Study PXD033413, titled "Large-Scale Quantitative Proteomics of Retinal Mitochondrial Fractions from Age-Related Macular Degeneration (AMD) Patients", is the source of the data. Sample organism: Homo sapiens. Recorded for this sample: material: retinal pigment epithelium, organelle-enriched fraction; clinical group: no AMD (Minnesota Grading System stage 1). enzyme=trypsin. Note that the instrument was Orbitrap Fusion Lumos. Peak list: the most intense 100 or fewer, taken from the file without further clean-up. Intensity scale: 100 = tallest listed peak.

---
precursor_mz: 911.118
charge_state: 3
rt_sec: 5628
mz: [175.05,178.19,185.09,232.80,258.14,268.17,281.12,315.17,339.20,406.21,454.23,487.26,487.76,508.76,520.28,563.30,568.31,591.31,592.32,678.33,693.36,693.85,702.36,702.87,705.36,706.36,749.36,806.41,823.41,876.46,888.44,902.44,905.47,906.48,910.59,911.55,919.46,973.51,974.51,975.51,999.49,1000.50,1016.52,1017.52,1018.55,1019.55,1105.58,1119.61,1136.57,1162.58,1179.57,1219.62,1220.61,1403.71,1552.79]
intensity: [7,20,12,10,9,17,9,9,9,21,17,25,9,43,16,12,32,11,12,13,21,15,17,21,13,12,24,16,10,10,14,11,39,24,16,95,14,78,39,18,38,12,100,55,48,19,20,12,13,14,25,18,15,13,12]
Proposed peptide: KDLYANTVLSGGTTMYPGIADR[Deamidated]MQK - strong, 90%
Share of listed intensity explained: 58%; Backbone bonds with an ion: 15 of 24; Observed mass: 2730.332 Da
Annotation:
m/z 406.21: y3
m/z 563.30: y4
m/z 678.33: y5
m/z 749.36: y6
m/z 919.46: y8
m/z 1016.52: y9
m/z 508.76: y9(2+)
m/z 1179.57: y10
m/z 520.28: b4
m/z 591.31: b5
m/z 705.36: b6
m/z 806.41: b7
m/z 905.47: b8
m/z 1018.55: b9
m/z 1105.58: b10
m/z 1219.62: b12
m/z 1552.79: b15
m/z 258.14: y2-17
m/z 902.44: y8-17
m/z 999.49: y9-17
m/z 339.20: b3-18
m/z 888.44: b8-17
m/z 1403.71: b14-18
m/z 702.36: b14-18(2+)
m/z 702.87: b14-17(2+)
m/z 268.17: internal PGI
m/z 315.17: internal NTV
m/z 706.36: b6 13C
m/z 906.48: b8 13C
m/z 1017.52: y9 13C
m/z 1019.55: b9 13C